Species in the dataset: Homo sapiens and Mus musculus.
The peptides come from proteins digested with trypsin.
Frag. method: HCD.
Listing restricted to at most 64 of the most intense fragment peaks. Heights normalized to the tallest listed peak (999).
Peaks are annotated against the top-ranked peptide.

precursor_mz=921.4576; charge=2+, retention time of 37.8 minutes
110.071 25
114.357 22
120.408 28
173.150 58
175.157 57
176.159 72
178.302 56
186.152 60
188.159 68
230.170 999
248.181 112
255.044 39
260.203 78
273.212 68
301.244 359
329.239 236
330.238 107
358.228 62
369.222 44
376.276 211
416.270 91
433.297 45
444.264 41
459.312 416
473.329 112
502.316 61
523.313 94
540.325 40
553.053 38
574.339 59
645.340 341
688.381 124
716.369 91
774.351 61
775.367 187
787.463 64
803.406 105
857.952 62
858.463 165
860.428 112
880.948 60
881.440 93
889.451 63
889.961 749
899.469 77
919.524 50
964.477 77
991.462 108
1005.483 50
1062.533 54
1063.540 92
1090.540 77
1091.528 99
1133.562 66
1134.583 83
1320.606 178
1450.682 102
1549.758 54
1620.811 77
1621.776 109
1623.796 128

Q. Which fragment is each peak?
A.
ion	m/z
y_1	376.28
y_2	523.31
b_1	329.24
b_2	416.27
b_4	645.34
b_5	716.37
b_6	803.41
b_7	860.43
b_8	991.46
b_9	1090.54
y_2-CH4SO	459.31
y_3-CH4SO	574.34
y_6-H2O	964.48
a_1	301.24
a_3	502.32
a_5	688.38
intact tag	230.17

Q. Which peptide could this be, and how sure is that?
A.
- [+229.1629]-VSNDASGMVNDM[+15.9949]K[+229.1629]: 0.99

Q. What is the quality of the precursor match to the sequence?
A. From the calculated m/z, 921.4605, an error of -3.2 ppm follows.

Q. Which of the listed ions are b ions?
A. b1, b2, b4, b5, b6, b7, b8 and b9.

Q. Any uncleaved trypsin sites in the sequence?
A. Missed cleavages: none.